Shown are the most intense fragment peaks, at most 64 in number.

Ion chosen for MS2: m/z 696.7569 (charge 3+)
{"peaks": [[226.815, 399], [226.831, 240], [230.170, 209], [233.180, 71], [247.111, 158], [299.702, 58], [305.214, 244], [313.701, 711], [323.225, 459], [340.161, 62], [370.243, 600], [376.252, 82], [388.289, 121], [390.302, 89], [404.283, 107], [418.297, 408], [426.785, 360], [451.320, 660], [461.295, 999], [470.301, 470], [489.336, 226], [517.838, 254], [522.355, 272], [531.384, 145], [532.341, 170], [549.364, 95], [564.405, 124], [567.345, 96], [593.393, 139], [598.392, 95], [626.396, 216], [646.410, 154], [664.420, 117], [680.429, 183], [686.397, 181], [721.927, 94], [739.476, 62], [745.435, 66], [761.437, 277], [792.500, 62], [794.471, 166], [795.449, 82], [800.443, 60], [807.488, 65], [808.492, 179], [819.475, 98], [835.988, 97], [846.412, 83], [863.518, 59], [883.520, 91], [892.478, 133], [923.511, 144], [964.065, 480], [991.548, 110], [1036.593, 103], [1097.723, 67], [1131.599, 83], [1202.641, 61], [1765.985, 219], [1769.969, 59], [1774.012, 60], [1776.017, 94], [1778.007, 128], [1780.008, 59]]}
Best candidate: [+304.2071]-ALHLLSLIENSAAK[+304.2071]
Assignment confidence: 99%
Alternatives: n/a
Mods: a TMTpro tag on the N-terminus and a TMTpro tag on K14
Calculated monoisotopic mass: 2087.2600 Da
Mass error: -5.3 ppm
Share of listed intensity explained: 49%
Bonds covered: 13 of 13
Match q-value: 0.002
Taxon: Bdellovibrio bacteriovorus
Order not shown by the fragments: none
Assigned peaks:
cleaved tag: 305.21
b3^2+: 313.70
b4^2+: 370.24
b1: 376.25
b5^2+: 426.79
y1: 451.32
b6-18^2+: 461.30
b6^2+: 470.30
b2: 489.34
b7-18^2+: 517.84
y2: 522.36
y3: 593.39
a3: 598.39
b3: 626.40
y4: 680.43
b4: 739.48
y5: 794.47
b13^2+: 819.48
y6: 923.51
y7: 1036.59

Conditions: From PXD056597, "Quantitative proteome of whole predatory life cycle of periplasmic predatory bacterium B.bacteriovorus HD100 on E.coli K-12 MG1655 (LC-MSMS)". Organism of origin: Bdellovibrio bacteriovorus HD100. Sample details: strain: HD100 and K-12 MG1655; material: cell pellet; genotype: wild type; medium: Ca/HEPES buffer. Protease: trypsin. Note that the instrument was Orbitrap Fusion Lumos.